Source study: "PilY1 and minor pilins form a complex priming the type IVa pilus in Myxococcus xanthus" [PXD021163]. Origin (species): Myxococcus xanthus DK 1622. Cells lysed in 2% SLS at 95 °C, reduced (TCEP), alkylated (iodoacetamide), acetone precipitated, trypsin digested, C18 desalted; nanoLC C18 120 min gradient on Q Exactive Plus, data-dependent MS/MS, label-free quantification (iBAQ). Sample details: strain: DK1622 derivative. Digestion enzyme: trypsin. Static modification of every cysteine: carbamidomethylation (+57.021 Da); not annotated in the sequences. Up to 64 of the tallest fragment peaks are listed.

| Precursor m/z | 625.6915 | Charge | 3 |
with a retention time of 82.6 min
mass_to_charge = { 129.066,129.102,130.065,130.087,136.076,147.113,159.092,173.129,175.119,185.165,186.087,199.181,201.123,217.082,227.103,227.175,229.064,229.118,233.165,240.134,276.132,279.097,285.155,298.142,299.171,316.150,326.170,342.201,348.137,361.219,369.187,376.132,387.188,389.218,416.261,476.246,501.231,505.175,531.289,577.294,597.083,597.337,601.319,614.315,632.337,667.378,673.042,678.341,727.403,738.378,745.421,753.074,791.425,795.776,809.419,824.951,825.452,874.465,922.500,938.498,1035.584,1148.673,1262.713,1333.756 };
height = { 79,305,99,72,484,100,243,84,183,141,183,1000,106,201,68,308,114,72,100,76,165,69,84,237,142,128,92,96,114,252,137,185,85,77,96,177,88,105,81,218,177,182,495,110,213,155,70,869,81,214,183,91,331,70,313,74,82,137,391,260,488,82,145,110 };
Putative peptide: LLDTVANILIAHPEVEK (confidence 99%)
Mods: none
Molecular formula: C85H143N21O26
Monoisotopic mass: 1874.0513 Da
Share of listed intensity explained: 44%
Cleavages seen: 11 of 16
Protein match: OmpA domain protein (MXAN_5042, Q1D2C6)
Stretches of unproven order: T4-V5, P13-E16
Peak labels: {"y1 +K": 147.113, "y5": 601.319, "y6 +H": 738.378, "y7 +A": 809.419, "y8 +I": 922.500, "y9 +L": 1035.584, "y10 +I": 1148.673, "y11 +N": 1262.713, "y12 +A": 1333.756, "y12²⁺": 667.378, "y15²⁺ +DTV": 824.951, "b2 +LL": 227.175, "b3 +D": 342.201, "b7": 727.403, "y1-H2O": 129.102, "y1-NH3": 130.087, "a2": 199.181, "int VAN": 285.155, "int DTV-H2O": 298.142, "int ANI": 299.171, "int DTV": 316.150, "int PEV": 326.170, "int DTVA": 387.188, "y15²⁺ isotope": 825.452}
Further peaks fit a co-eluting peptide: GAYDDTWQFITTDVSR, charge 3, m/z 625.62; its peaks: b2 129.066, y1 175.119, y3 361.219, y4 476.246, y5 577.294, y6 678.341, y7 791.425, y8 938.498